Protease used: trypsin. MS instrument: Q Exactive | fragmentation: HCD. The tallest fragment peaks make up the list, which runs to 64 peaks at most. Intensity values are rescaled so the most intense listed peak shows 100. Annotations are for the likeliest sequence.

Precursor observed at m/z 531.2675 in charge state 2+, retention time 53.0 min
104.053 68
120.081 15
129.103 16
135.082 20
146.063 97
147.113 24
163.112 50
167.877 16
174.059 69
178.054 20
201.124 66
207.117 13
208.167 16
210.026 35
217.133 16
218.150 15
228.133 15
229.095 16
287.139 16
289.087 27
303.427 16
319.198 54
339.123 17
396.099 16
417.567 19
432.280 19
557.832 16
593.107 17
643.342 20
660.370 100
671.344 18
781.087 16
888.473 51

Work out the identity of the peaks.
y1: 147.113
y2: 218.150
y3: 319.198
y4: 432.280
y6: 660.370
y8: 888.473
b1: 174.059
b2: 289.087
y1-H2O: 129.103
y2-NH3: 201.124
y6-NH3: 643.342
a1: 146.063
int(IN): 228.133
int(NN): 229.095
immonium M: 104.053

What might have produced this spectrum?
[Acetyl]-MDINNLTAK - near certain, 99%